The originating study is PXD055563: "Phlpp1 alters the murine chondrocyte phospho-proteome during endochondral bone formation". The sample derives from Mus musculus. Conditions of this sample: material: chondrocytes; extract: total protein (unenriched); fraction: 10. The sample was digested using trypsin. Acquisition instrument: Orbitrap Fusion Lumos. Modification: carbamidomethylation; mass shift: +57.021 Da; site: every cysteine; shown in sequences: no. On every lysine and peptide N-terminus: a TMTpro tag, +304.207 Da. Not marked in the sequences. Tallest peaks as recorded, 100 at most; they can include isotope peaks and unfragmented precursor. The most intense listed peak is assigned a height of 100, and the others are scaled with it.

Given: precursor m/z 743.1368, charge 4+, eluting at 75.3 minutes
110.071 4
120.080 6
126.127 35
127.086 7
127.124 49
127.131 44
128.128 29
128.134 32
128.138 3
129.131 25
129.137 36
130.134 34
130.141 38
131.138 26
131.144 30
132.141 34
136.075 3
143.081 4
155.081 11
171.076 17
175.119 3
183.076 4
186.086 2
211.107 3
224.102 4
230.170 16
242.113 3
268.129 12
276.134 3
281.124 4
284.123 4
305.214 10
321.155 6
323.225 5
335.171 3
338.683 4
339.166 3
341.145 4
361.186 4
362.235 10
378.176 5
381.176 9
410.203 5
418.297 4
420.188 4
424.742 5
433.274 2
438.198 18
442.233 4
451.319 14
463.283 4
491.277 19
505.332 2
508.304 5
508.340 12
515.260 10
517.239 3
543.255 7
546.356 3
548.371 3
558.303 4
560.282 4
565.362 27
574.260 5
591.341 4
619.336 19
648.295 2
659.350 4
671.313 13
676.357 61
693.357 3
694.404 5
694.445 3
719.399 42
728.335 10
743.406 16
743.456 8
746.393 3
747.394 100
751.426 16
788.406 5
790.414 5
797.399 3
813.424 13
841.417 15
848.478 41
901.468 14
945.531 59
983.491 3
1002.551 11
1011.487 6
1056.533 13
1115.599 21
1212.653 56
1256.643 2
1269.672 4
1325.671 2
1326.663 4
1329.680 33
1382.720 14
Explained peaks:
* 120.080 = immonium F
* 126.127 = tag reporter
* 127.086 = int PG-CO
* 127.124 = tag reporter
* 127.131 = tag reporter
* 128.128 = tag reporter
* 128.134 = tag reporter
* 128.138 = tag reporter
* 129.131 = tag reporter
* 129.137 = tag reporter
* 130.134 = tag reporter
* 130.141 = tag reporter
* 131.138 = tag reporter
* 131.144 = tag reporter
* 132.141 = tag reporter
* 143.081 = int P[Oxidation]G-CO
* 155.081 = int PG
* 171.076 = int P[Oxidation]G
* 186.086 = int QG
* 211.107 = int PP[Oxidation]
* 224.102 = int GPS-H2O
* 242.113 = int GPS
* 268.129 = int P[Oxidation]GP
* 276.134 = int FQ
* 284.123 = int PGE
* 305.214 = whole tag
* 339.166 = int PGPS
* 341.145 = int PGEG
* 362.235 = b1
* 381.176 = int P[Oxidation]GPP[Oxidation]
* 420.188 = int SGFQ
* 424.742 = y6²⁺
* 438.198 = int P[Oxidation]GPP[Oxidation]G
* 451.319 = y1
* 463.283 = a2
* 491.277 = b2
* 508.340 = y2
* 517.239 = int PSGFQ
* 543.255 = int PGPSGF
* 558.303 = y9²⁺
* 565.362 = y3
* 574.260 = int PSGFQG
* 591.341 = a3
* 619.336 = b3
* 676.357 = b4
* 694.404 = y4
* 719.399 = a5
* 747.394 = b5
* 751.426 = y5
* 848.478 = y6
* 901.468 = b7
* 945.531 = y7
* 1002.551 = y8
* 1115.599 = y9
* 1212.653 = y10
* 1269.672 = y11
* 1382.720 = y12
Likeliest peptide: GEQGAPGPSGFQGLP[Oxidation]GPP[Oxidation]GPPGEGGK 85%
Modifications: oxidation on P15 and oxidation on P18
Formula: C118[13C]14H203N31[15N]4O42
Calculated mass: 2968.5176 Da
Precursor mass error: +0.2 ppm
Matched intensity: 81%
Backbone bonds with an ion: 18 of 25
Residues whose order the peaks leave open: P6-G7, P8-L14